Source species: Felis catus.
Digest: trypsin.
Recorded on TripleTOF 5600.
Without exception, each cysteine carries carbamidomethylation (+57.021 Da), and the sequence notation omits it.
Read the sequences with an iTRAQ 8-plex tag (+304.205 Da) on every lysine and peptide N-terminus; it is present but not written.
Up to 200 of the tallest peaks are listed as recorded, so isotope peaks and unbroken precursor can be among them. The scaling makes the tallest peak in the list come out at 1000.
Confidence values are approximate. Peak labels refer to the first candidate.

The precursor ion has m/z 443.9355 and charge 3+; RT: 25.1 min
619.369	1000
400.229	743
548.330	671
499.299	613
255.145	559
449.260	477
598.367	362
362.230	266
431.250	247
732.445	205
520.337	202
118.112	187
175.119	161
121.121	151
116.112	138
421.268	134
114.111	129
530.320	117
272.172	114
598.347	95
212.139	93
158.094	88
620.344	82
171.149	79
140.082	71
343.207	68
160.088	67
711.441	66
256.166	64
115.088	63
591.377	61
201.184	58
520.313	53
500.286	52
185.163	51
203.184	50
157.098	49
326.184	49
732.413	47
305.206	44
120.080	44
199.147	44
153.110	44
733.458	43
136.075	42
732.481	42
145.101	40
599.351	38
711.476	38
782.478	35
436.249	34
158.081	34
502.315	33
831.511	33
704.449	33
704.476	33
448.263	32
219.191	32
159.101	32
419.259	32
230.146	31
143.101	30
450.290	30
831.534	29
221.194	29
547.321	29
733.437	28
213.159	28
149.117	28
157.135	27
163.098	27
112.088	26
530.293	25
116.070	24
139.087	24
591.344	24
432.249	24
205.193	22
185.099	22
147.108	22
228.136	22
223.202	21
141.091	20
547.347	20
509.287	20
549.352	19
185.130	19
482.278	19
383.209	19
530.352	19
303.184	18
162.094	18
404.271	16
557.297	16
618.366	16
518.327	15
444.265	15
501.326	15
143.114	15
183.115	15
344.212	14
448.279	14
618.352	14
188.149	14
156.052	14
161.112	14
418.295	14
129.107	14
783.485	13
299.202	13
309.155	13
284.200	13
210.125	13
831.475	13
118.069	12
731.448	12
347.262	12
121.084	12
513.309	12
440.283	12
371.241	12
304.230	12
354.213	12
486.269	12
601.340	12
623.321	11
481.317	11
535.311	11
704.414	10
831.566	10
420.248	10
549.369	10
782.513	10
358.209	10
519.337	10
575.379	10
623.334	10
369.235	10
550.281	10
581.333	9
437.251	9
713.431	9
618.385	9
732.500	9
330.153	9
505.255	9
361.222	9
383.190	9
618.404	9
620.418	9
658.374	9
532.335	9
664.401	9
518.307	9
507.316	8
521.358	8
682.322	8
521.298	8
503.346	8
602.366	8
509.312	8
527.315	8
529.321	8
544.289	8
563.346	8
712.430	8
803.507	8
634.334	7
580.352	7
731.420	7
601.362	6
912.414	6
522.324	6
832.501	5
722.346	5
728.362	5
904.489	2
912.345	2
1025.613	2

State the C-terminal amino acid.
Arginine (R).

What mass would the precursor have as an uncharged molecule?
1328.785 Da, found by subtracting 1.00728 from the m/z and multiplying the difference by 3.

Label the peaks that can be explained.
y(1) +R at 175.119, y(2) +P at 272.172, y(3) +A at 343.207, y(4) +G at 400.229, y(5) +V at 499.299, y(6) +V at 598.367, y(7) +I at 711.441, y(8) +A at 782.478, b(1) +G at 362.230, b(2) +S at 449.260, b(3) +V at 548.330, b(4) +A at 619.369, b(5) +I at 732.445, b(6) +V at 831.534, y(1)-NH3 at 158.094, y(2)-NH3 at 255.145, y(3)-NH3 at 326.184, y(4)-NH3 at 383.209, y(5)-NH3 at 482.278, y(6)-NH3 at 581.333, b(2)-H2O at 431.250, b(3)-H2O at 530.320, b(4)-H2O at 601.362, a(2) at 421.268, a(3) at 520.337, a(4) at 591.377, VG internal at 157.098, IV-CO internal at 185.163, IV internal at 213.159, VVG internal at 256.166, imm R-NH3 at 112.088, reporter ion at 114.111, reporter ion at 116.112, reporter ion at 118.112, reporter ion at 121.121, y(3)+i at 344.212, y(8)+i at 783.485

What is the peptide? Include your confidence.
GSVAIVVGAPR (probable)

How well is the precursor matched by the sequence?
-17.7 ppm, based on a calculated m/z of 443.9434.

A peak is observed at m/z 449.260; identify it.
mz=449.260; ion=b(2); description=the first 2 residues (GS), charge 1+

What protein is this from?
Integrin subunit alpha 2b (ITGA2B, A0ABI7ZM89), residues 111 to 121.

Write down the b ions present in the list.
b1, b2, b3, b4, b5 and b6.